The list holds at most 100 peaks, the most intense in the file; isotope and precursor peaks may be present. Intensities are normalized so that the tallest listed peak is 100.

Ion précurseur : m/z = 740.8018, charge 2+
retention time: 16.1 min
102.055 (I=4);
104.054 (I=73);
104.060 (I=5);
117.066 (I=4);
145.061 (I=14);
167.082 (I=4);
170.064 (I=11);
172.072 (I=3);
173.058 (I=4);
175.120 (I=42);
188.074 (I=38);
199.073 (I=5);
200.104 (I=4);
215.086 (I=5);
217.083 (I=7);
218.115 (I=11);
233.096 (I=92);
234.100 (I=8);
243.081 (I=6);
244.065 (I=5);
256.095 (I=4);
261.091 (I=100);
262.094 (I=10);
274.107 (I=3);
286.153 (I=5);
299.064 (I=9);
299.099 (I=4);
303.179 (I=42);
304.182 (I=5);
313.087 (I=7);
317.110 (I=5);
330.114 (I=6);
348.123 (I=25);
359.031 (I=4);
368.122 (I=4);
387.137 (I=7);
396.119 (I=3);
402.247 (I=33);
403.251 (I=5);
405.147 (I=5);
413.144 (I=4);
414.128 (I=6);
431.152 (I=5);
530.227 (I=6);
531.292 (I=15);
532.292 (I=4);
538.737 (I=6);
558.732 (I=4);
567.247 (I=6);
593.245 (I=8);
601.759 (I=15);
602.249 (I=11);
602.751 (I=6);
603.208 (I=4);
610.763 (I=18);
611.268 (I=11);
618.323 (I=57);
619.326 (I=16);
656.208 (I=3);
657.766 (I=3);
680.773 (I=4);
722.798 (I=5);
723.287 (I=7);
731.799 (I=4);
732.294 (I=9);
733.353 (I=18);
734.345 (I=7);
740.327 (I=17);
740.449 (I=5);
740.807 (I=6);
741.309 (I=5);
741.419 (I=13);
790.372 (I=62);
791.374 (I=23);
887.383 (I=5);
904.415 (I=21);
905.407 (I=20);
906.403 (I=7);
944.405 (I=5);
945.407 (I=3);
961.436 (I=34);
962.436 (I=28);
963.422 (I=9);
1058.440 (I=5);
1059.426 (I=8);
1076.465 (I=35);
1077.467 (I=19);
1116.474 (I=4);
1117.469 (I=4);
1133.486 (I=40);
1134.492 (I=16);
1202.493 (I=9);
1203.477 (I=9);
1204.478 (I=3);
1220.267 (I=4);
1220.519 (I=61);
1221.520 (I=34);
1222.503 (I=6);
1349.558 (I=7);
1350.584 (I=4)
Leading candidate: MESGN(deam)GNGDSEVQR
Chance of being right: 0.99
Not ruled out: none
Elemental formula: C55H89N19O27S
Error: -0.4 ppm
Intensity explained: 79%
Bond coverage: 13 of 13
Precursor neutral mass: 1479.589 Da
Interpreted peaks: 261.09 b2, 233.10 a2, 104.05 imm M, 790.37 y7, 1220.52 y12, 618.32 y5, 175.12 y1, 303.18 y2, 1133.49 y11, 1076.47 y10, 1221.52 y12 13C, 961.44 y9, 402.25 y3, 962.44 y9 13C, 348.12 b3, 791.37 y7 13C, 904.42 y8, 1077.47 y10 13C, 610.76 y12 2+, 733.35 y6, 619.33 y5 13C, 1134.49 y11 13C, 601.76 y12-H2O 2+, 531.29 y4, 145.06 internal SG, 602.25 y12-NH3 2+, 611.27 y12 2+ 13C, 262.09 b2 13C, 732.29 precursor-NH3 2+, 234.10 a2 13C, 217.08 internal ES, 387.14 b4-H2O, 1349.56 y13, 530.23 y10-NH3 2+, 567.25 y11 2+, 602.75 y12-NH3 2+ 13C, 243.08 b2-H2O, 330.11 b3-H2O, 538.74 y10 2+, 740.81 precursor 2+, 304.18 y2 13C, 286.15 y2-NH3, 403.25 y3 13C, 199.07 internal ES-H2O, 944.41 y9-NH3, 887.38 y8-NH3, 317.11 internal SGN(deam)G, 741.31 precursor 2+ 13C, 405.15 b4, 173.06 internal GN(deam), 117.07 internal SG-CO, 102.06 imm E, 731.80 precursor-H2O 2+, 558.73 y11-NH3 2+, 532.29 y4 13C, 256.10 internal ESG-H2O, 945.41 y9-NH3 13C, 172.07 internal GN, 274.11 internal ESG

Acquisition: The specimen is from Marchantia polymorpha. The digesting enzyme was trypsin. Mass spectrometer: Q Exactive. Fragmentation method: HCD.